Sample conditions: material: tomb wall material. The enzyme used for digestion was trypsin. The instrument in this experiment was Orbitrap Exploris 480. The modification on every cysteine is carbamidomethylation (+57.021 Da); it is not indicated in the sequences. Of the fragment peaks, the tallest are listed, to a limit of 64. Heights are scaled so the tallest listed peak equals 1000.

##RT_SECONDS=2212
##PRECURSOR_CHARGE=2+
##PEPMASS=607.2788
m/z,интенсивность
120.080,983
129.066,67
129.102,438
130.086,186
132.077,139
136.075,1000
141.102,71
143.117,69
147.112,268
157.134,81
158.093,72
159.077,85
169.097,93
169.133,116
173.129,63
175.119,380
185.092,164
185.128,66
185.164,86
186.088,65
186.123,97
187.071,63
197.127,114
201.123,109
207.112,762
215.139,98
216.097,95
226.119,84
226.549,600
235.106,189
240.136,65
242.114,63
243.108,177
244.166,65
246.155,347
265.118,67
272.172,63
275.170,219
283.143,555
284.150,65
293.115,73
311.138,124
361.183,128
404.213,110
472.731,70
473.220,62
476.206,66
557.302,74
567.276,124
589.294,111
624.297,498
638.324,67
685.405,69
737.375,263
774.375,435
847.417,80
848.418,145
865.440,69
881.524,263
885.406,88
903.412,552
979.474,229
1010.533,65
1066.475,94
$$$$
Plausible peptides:
- FYEGQLDDAR - confident
Calculated mass: 1212.5411 Da; Precursor mass error: +1.6 ppm; Backbone bonds with an ion: 8 of 9; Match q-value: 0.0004; Neutral mass: 1212.543 Da; Stretches of unproven order: G4-Q5
Peak labels:
m/z 120.080: immonium F
m/z 136.075: immonium Y
m/z 158.093: y1-NH3
m/z 159.077: internal EG-CO
m/z 175.119: y1
m/z 186.088: internal GQ
m/z 187.071: internal EG
m/z 246.155: y2
m/z 265.118: internal YE-CO
m/z 283.143: a2
m/z 293.115: internal YE
m/z 311.138: b2
m/z 361.183: y3
m/z 476.206: y4
m/z 589.294: y5
m/z 774.375: y7
m/z 885.406: y8-H2O
m/z 903.412: y8
m/z 1066.475: y9